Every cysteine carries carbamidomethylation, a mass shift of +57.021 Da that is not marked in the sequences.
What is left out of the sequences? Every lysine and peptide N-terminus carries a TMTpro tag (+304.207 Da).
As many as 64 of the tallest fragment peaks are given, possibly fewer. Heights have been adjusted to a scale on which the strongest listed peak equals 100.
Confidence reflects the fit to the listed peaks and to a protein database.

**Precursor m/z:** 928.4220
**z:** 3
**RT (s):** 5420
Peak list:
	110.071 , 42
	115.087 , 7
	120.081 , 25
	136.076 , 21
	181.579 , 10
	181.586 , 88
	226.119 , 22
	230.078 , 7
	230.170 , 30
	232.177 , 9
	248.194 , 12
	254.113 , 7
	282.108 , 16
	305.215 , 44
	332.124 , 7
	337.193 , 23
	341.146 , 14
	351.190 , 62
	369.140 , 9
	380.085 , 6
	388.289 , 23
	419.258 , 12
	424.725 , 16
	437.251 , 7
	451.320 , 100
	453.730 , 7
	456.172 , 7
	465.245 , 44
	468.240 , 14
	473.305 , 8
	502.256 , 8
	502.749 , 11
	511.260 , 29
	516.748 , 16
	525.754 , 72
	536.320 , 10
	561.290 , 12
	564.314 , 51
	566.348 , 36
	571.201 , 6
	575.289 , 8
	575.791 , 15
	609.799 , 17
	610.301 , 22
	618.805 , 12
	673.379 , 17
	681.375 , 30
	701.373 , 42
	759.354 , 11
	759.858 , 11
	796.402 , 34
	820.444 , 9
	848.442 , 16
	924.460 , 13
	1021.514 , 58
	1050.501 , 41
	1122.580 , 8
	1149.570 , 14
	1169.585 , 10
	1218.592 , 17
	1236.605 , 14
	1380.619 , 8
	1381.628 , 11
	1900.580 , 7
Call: CVHFSDVSPS(ph)DFPQDDDK (confidence 0.80) / CVHFSDVS(ph)PSDFPQDDDK (confidence 0.15)
From protein: Suppressor of forked domain-containing protein (PF3D7_0526500, Q8I3K0)
Residues: 575-592
Protein's organism: Plasmodium falciparum
Measured neutral mass: 2782.244 Da
Matched peaks (best match):
  451.320 y1
  566.348 y2
  681.375 y3
  796.402 y4
  924.460 y5
  1021.514 y6
  511.260 y6²⁺
  465.245 b1
  564.314 b2
  701.373 b3
  351.190 b3²⁺
  848.442 b4
  424.725 b4²⁺
  468.240 b5²⁺
  1050.501 b6
  525.754 b6²⁺
  1149.570 b7
  575.289 b7²⁺
  1236.605 b8
  618.805 b8²⁺
  453.730 y5-H2O²⁺
  502.256 y6-H2O²⁺
  502.749 y6-NH3²⁺
  575.791 y7-H2O²⁺
  516.748 b6-H2O²⁺
  1218.592 b8-H2O
  609.799 b8-H2O²⁺
  759.354 b11-H3PO4²⁺
  437.251 a1
  536.320 a2
  673.379 a3
  820.444 a4
  226.119 int PQ
  341.146 int PQD
  380.085 int PS(ph)D
  456.172 int PQDD
  571.201 int PQDDD
  110.071 imm. H
  120.081 imm. F
  305.215 whole tag
  610.301 b8-H2O²⁺ M+1
  759.858 b11-H3PO4²⁺ M+1

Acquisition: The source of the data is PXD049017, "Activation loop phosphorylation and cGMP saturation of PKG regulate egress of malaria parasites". Species of origin: Plasmodium falciparum 3D7. Saponin-lysed schizonts, urea extraction, LysC/trypsin digestion, TMTpro 18-plex labelling, SMOAC (TiO2 and Fe-NTA) phosphopeptide enrichment, high-pH reversed-phase fractionation; nanoLC on 50 cm EASY-Spray column, Orbitrap DDA with HCD MS2 and SPS MS3. Sample conditions: strain: 3D7; material: schizonts; treatment: compound 2 for 2 h then washout for 15 min; extract: phosphopeptides (SMOAC TiO2 and Fe-NTA), high pH reversed-phase fraction; tmt mix: PKG-GFP control, pkg T695A and pkg T695E lines (rapamycin treated), 3 biological x 2 technical replicates; fraction: 4. Enzyme: trypsin. Instrument: Orbitrap Eclipse (fragmentation by HCD).